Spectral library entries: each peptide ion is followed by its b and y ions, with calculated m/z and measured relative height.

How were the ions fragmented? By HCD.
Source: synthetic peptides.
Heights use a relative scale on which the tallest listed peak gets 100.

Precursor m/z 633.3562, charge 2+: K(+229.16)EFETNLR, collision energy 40
175.119:100 y1, 288.203:11 y2, 402.246:8 y3, 487.308:37 b2, 503.294:24 y4, 632.336:4 y5,
634.376:16 b3, 763.419:25 b4, 779.405:17 y6, 864.466:8 b5, 978.509:19 b6

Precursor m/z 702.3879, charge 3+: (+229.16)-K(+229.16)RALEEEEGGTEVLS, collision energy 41
106.050:9 y1, 219.134:60 y2, 294.218:3 b1^2, 372.268:20 b2^2, 407.787:8 b3^2, 464.329:14 b4^2,
528.850:48 b5^2, 587.428:11 b1, 593.371:51 b6^2, 657.893:68 b7^2, 722.414:65 b8^2, 743.529:3 b2,
750.925:58 b9^2, 779.435:100 b10^2, 829.959:41 b11^2, 894.481:63 b12^2, 944.015:2 b13^2, 1056.693:3 b5,
1185.736:2 b6, 1314.778:3 b7, 1443.821:1 b8, 1500.842:1 b9, 1557.864:1 b10

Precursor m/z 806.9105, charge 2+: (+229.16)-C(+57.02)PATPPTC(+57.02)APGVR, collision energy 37
175.119:53 y1, 390.201:100 b1, 428.262:20 y4, 477.745:14 y9^2, 487.254:4 b2, 499.299:5 y5,
558.291:24 b3, 659.338:49 b4, 760.377:5 y7, 857.430:12 y8, 954.492:72 b7, 1055.530:7 y10,
1114.522:4 b8, 1126.567:6 y11, 1185.559:4 b9, 1223.620:88 y12, 1438.702:6 b12

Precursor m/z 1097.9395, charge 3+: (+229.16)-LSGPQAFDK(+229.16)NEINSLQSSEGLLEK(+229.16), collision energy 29
343.254:60 b1, 376.276:70 y1, 430.286:40 b2, 487.308:30 b3, 505.318:50 y2, 618.402:40 y3,
701.908:10 b9^2, 712.419:20 b5, 731.486:10 y4, 758.930:20 b10^2, 783.456:20 b6, 788.508:70 y5,
823.451:80 b11^2, 823.962:40 y13^2, 879.993:60 b12^2, 917.551:20 y6, 930.525:10 b7, 937.015:50 b13^2,
980.531:50 b14^2, 1004.583:40 y7, 1037.073:50 b15^2, 1045.552:100 b8, 1091.615:80 y8, 1101.102:70 b16^2,
1124.133:100 y16^2, 1144.618:30 b17^2, 1219.673:50 y9, 1252.655:30 b19^2, 1255.181:20 y18^2, 1281.166:20 b20^2,
1290.700:10 y19^2, 1332.757:20 y10, 1337.708:20 b21^2, 1394.250:20 b22^2, 1419.789:30 y11, 1458.771:20 b23^2,
1475.282:40 y23^2, 1533.832:30 y12, 1646.916:20 y13

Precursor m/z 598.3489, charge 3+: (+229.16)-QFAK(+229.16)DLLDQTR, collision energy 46
120.081:11 imm. F, 175.119:66 y1, 276.167:12 y2, 358.229:53 b1, 404.225:100 y3, 467.300:8 b4^2,
505.297:28 b2, 519.252:13 y4, 524.813:93 b5^2, 576.334:19 b3, 581.355:16 b6^2, 609.356:2 y8^2,
632.336:10 y5, 637.897:6 b7^2, 644.875:3 y9^2, 695.411:15 b8^2, 718.409:4 y10^2, 745.420:51 y6,
759.440:2 b9^2, 809.964:1 b10^2, 860.447:10 y7, 1288.742:1 y9

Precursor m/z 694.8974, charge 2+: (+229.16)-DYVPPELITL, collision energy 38
132.102:4 y1, 233.150:18 y2, 345.197:7 b1, 508.260:25 b2, 607.329:100 b3, 704.382:4 b4,
782.466:1 y7, 930.477:33 b6, 1043.561:10 b7

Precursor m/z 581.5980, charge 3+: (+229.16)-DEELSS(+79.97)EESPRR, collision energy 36
175.119:57 y1, 214.640:8 y3^2, 258.156:40 y4^2, 322.677:26 y5^2, 345.197:16 b1, 387.199:9 y6^2,
428.273:7 y3, 474.240:36 b2, 515.305:7 y4, 603.282:100 b3, 644.347:4 y5, 716.366:32 b4

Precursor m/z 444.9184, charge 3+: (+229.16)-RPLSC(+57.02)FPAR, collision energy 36
172.108:10 y3^2, 175.119:100 y1, 193.639:14 b1^2, 242.166:1 b2^2, 245.642:3 y4^2, 246.156:8 y2,
298.708:3 b3^2, 325.658:1 y5^2, 342.224:8 b4^2, 343.209:78 y3, 386.271:6 b1, 422.239:73 b5^2,
474.242:6 y8^2, 483.324:3 b2, 490.277:42 y4, 495.773:64 b6^2, 544.300:25 b7^2, 579.818:26 b8^2,
650.308:32 y5, 683.440:3 b4, 737.340:42 y6, 843.471:5 b5, 850.424:7 y7, 947.477:31 y8,
990.539:11 b6

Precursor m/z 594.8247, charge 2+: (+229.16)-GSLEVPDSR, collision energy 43
175.119:15 y1, 262.151:100 y2, 287.192:4 b1, 374.224:9 b2, 474.231:3 y4, 487.308:6 b3,
573.299:3 y5, 616.350:21 b4, 715.419:4 b5, 927.498:2 b7

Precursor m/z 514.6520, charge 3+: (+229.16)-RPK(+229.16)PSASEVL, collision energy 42
132.102:38 y1, 193.639:4 b1^2, 231.170:14 y2, 386.271:20 b1, 420.795:9 b3^2, 483.324:2 b2,
512.837:7 b5^2, 548.356:16 b6^2, 591.872:44 b7^2, 656.393:100 b8^2, 705.927:3 b9^2, 1156.677:3 y9,
1311.779:2 b8

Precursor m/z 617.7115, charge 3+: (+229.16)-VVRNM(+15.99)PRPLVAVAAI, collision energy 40
132.102:100 y1, 203.139:75 y2, 274.176:3 y3, 292.708:13 b3^2, 329.239:11 b1, 349.729:7 b4^2,
423.247:4 b5^2, 428.307:5 b2, 543.350:4 y6, 549.824:5 b7^2, 584.408:3 b3, 654.892:4 b9^2,
698.451:3 b4, 704.426:16 b10^2, 739.945:54 b11^2, 789.479:36 b12^2, 824.998:20 b13^2, 860.516:4 b14^2,
1006.641:4 y10

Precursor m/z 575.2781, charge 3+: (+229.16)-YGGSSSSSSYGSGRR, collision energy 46
175.119:100 y1, 194.624:11 y3^2, 348.183:17 y6^2, 393.234:27 b1, 450.255:18 b2, 507.276:54 b3,
532.295:25 y5, 594.308:75 b4, 681.341:42 b5, 695.358:12 y6, 768.373:24 b6, 855.405:20 b7,
1029.469:14 b9

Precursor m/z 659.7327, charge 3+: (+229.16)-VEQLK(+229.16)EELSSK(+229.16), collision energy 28
329.239:29 b1, 458.281:14 b2, 463.308:14 y2, 528.845:29 b5^2, 550.340:29 y3, 593.366:43 b6^2,
639.887:14 y7^2, 657.887:100 b7^2, 663.424:43 y4, 714.429:43 b8^2, 760.458:29 y9^2, 792.466:14 y5,
824.980:29 y10^2

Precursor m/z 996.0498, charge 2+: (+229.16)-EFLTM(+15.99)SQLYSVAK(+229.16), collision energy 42
359.213:100 b1, 376.276:53 y1, 447.313:52 y2, 506.281:86 b2, 546.381:17 y3, 619.365:40 b3,
633.413:27 y4, 720.413:27 b4, 796.477:15 y5, 867.448:2 b5, 909.561:6 y6, 954.480:1 b6,
1037.619:4 y7, 1082.539:2 b7, 1124.651:3 y8